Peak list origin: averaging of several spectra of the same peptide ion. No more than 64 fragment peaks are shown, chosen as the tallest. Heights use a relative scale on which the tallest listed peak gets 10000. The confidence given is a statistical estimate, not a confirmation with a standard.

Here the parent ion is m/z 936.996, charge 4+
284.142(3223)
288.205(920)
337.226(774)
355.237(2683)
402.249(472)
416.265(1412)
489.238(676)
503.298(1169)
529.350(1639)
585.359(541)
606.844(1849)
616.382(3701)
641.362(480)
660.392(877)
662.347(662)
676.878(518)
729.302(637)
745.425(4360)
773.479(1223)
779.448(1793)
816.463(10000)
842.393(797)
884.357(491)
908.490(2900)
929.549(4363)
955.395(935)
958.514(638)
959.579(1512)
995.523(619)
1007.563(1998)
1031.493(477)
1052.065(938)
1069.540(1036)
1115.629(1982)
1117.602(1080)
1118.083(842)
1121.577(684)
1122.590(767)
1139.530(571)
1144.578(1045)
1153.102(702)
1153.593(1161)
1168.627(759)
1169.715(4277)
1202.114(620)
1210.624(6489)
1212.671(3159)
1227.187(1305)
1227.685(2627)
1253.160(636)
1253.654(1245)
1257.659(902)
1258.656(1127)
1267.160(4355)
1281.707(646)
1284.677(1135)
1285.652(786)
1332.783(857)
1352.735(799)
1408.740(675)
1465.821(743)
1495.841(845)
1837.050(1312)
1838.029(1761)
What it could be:
* NLQEEDIKVVLAIANDSHLMADLPWIAESIQLR (prob. 0.99)
Explained intensity: 62%; Bond coverage: 20 of 32; Protein: Phosphoenolpyruvate carboxylase (ppc, P00864); Organism: Escherichia coli; Order not fixed by the main ion series: L2-D6, K8-V10, A14-H18, M20-A21, L32-R33
Peak annotations: {"y2": 288.205, "y3": 416.265, "y4": 529.350, "y5": 616.382, "y6": 745.425, "y7": 816.463, "y8": 929.549, "y9": 1115.629, "y10": 1212.671, "y10^2": 606.844, "y32^4": 908.490, "b6": 729.302, "b7": 842.393, "b10": 1168.627, "b11": 1281.707, "b11^2": 641.362, "b12^2": 676.878, "b13": 1465.821, "b18^2": 995.523, "b19^2": 1052.065, "b21^2": 1153.102, "b22^2": 1210.624, "b23^2": 1267.160, "b25^2": 1408.740, "b22-NH3^2": 1202.114, "b23-NH3^2": 1258.656, "internal-PW": 284.142, "internal-IQL": 355.237, "b21^2 iso1": 1153.593}

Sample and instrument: The material is from Escherichia coli. Fragmented by HCD.